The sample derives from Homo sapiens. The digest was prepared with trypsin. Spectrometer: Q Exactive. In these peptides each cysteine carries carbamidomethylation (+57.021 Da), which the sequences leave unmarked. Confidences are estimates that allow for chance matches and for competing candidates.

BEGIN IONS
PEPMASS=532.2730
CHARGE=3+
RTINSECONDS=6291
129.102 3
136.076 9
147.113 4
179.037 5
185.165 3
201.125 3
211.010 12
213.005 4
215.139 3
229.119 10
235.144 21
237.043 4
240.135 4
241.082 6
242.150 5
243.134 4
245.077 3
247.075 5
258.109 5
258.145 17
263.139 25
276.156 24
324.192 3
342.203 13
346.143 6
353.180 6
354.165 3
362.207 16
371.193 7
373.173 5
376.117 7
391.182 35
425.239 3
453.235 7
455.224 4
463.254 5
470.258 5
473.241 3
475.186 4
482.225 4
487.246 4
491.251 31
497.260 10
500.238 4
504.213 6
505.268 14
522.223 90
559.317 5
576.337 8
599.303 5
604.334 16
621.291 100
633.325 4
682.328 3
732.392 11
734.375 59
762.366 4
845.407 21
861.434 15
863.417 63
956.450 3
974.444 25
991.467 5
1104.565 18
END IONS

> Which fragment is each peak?
- 147.11: y1 +K
- 276.16: y2 +E
- 391.18: y3 +D
- 522.22: y4 +M
- 621.29: y5 +V
- 734.38: y6 +L
- 863.42: y7 +E
- 1104.57: y9 +LQ
- 263.14: b2 +VY
- 362.21: b3 +V
- 491.25: b4 +E
- 604.33: b5 +L
- 732.39: b6 +Q
- 861.43: b7 +E
- 129.10: y1-H2O
- 258.15: y2-H2O
- 373.17: y3-H2O
- 504.21: y4-H2O
- 845.41: y7-H2O
- 974.44: y8-NH3
- 473.24: b4-H2O
- 235.14: a2
- 463.25: a4
- 576.34: a5
- 201.13: int VE-CO
- 215.14: int EL-CO
- 229.12: int VE
- 242.15: int LQ
- 243.13: int EL
- 245.08: int DE
- 247.08: int MD
- 258.11: int QE
- 324.19: int VEL-H2O
- 342.20: int VEL
- 346.14: int VMD
- 353.18: int ELQ-H2O
- 371.19: int ELQ
- 376.12: int MDE
- 470.26: int VELQ
- 475.19: int VMDE
- 500.24: int ELQE
- 505.27: int YVEL
- 136.08: immonium Y

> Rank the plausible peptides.
VYVELQELVMDEK
P(correct): 99%

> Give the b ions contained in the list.
b2, b3, b4, b5, b6 and b7.

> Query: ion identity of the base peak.
m/z 621.291 is assigned as y5, that is, the last 5 residues (VMDEK), charge 1+.

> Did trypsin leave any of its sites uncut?
Missed sites: 0.